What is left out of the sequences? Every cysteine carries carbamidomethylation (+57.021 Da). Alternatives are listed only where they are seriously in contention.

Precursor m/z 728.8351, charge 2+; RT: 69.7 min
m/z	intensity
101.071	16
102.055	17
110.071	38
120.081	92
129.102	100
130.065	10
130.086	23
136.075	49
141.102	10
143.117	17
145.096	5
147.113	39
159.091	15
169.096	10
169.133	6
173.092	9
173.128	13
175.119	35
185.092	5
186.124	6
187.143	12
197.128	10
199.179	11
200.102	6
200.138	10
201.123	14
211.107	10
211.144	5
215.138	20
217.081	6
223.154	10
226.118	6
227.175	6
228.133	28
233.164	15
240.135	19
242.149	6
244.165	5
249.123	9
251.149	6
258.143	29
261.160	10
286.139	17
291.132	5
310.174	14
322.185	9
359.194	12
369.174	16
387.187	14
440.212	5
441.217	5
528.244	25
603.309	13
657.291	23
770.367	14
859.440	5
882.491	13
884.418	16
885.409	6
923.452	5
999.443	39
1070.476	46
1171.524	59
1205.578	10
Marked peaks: 102.055 is imm(E), 129.102 is y1-H2O+, 130.086 is y1-NH3+, 136.075 is imm(Y), 147.113 is y1+, 258.143 is a3+, 286.139 is b3+, 310.174 is y2+, 359.194 is a4+, 369.174 is b4-H2O+, 387.187 is b4+, 440.212 is b5-H2O+, 441.217 is y3+, 528.244 is y4+, 657.291 is y5+, 770.367 is y6+, 884.418 is y7+, 999.443 is y8+, 1070.476 is y9+, 1171.524 is y10+
Top hit: N[Deamidated]GITADNIESMYK
ID confidence: 98%
Modified residues: deamidation on N1; Molecular formula: C61H97N15O24S; Monoisotopic mass: 1455.6552 Da; Precursor error: +0.3 ppm; Share of listed intensity explained: 49%; Bond coverage: 10 of 12; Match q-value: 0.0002; From protein: Large ribosomal subunit protein uL18 (A0A7M7GB40); Taxon: Nasonia vitripennis; Neutral mass: 1455.656 Da

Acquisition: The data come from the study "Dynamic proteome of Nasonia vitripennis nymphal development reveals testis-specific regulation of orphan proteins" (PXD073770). The biological material was derived from Nasonia vitripennis. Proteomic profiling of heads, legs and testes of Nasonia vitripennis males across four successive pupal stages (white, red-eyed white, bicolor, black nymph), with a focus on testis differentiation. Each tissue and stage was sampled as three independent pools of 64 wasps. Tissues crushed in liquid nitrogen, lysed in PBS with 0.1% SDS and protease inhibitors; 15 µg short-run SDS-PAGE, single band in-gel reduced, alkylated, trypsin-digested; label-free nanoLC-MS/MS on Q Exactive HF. Proteins were subjected to digestion with trypsin. Recorded on Q Exactive HF.